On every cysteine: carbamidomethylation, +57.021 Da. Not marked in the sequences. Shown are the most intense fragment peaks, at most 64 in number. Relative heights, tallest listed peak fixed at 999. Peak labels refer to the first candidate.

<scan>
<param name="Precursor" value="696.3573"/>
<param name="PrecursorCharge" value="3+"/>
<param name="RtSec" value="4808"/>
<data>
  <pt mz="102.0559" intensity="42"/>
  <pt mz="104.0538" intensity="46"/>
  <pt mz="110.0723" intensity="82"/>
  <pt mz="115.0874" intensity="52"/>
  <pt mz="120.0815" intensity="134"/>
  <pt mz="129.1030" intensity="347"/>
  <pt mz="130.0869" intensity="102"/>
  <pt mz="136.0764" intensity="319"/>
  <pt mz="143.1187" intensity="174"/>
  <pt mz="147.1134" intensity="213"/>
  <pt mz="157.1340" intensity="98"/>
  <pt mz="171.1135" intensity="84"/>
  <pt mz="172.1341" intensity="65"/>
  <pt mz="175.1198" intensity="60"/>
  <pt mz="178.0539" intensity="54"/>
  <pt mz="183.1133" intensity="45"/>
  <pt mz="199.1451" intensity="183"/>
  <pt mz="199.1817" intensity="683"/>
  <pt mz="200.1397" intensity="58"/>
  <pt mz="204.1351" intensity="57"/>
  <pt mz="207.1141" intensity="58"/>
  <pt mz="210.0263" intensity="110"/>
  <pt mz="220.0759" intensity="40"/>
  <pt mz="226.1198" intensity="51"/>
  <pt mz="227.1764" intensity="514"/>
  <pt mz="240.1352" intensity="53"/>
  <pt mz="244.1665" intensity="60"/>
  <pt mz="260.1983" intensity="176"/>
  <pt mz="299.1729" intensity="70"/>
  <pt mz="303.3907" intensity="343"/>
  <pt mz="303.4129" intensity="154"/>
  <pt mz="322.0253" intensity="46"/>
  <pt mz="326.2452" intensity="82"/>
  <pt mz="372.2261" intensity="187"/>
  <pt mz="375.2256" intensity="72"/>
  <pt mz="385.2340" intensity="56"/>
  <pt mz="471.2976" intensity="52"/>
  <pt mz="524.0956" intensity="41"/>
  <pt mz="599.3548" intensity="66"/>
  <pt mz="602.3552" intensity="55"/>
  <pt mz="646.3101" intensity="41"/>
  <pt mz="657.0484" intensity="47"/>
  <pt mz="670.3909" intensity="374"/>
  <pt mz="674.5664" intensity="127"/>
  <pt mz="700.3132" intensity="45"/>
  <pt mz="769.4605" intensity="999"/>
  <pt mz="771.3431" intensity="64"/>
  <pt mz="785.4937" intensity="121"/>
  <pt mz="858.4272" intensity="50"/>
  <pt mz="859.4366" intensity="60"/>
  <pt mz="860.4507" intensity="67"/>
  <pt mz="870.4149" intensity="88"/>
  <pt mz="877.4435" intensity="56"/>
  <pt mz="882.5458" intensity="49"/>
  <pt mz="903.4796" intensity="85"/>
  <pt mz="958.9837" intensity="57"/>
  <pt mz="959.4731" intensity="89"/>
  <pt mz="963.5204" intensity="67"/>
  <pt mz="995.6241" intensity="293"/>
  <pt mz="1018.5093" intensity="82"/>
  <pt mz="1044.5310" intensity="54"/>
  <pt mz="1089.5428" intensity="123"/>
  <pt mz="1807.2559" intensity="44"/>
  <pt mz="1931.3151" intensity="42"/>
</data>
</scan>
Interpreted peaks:
mz,ion
147.1134,y1
260.1983,y2
375.2256,y3
602.3552,y5
903.4796,y8
1018.5093,y9
1089.5428,y10
877.4435,y16²⁺
958.9837,y17²⁺
171.1135,b2
771.3431,b7
870.4149,b8
129.1030,y1-H2O
130.0869,y1-NH3
143.1187,a2
102.0559,immonium E
110.0723,immonium H
136.0764,immonium Y
Sequences that fit: {"VAYGHENVKADSDVNIDLK": 0.99}
PTMs: none | Formula: C90H143N25O32 | Precursor error: +8.1 ppm | Share of listed intensity explained: 27% | Bond coverage: 11 of 18 | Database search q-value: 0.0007 | From protein: Voltage-dependent anion-selective channel (porin, Q94920) | Protein's organism: Drosophila melanogaster | Observed mass: 2086.050 Da

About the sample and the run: The sample is from Drosophila melanogaster. Enzyme: trypsin. Peptides were fragmented with HCD.